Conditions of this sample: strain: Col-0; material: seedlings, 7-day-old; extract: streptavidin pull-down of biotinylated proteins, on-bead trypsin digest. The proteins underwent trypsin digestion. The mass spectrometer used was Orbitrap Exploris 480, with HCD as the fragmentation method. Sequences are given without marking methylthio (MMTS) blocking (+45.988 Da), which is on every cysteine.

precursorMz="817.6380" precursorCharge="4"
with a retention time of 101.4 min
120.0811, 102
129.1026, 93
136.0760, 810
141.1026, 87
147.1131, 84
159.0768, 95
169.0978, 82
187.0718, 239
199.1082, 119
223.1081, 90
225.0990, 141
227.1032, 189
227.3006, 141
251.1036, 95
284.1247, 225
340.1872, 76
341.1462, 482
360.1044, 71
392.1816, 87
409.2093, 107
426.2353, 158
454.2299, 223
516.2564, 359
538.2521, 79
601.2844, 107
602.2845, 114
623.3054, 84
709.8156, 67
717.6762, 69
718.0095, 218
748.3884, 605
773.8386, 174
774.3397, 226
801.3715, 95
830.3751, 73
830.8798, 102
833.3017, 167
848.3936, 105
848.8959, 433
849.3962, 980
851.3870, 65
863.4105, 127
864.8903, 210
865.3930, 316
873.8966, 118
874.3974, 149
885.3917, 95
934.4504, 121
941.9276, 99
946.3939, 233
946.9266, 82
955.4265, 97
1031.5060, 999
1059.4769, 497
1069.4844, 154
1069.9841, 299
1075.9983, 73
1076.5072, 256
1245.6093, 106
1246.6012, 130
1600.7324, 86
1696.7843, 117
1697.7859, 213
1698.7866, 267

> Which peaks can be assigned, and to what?
120.0811 is F immonium | 129.1026 is y1-H2O | 136.0760 is Y immonium | 141.1026 is PA-CO internal | 147.1131 is y1 | 159.0768 is AD-CO internal | 169.0978 is PA internal | 187.0718 is AD internal | 223.1081 is SY-CO internal | 225.0990 is b2 | 251.1036 is SY internal | 284.1247 is PAD internal | 340.1872 is PLE internal | 360.1044 is DDE internal | 392.1816 is y3-NH3 | 409.2093 is y3 | 516.2564 is y9²⁺ | 538.2521 is y4 | 602.2845 is PLEFD internal | 623.3054 is y11²⁺ | 748.3884 is y6 | 773.8386 is b13²⁺ | 774.3397 is b13²⁺ iso1 | 830.3751 is b14²⁺ | 830.8798 is b14²⁺ iso1 | 833.3017 is b7 | 863.4105 is y7 | 864.8903 is b15-H2O²⁺ | 865.3930 is b15-H2O²⁺ iso1 | 873.8966 is b15²⁺ | 874.3974 is b15²⁺ iso1 | 934.4504 is y8 | 946.3939 is b8 | 955.4265 is b16²⁺ | 1031.5060 is y9 | 1059.4769 is b9 | 1069.4844 is b18²⁺ | 1069.9841 is b18²⁺ iso1 | 1245.6093 is y11

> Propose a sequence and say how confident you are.
HSYSENDLLKDDEISYIDVPADPLEFDK (99%)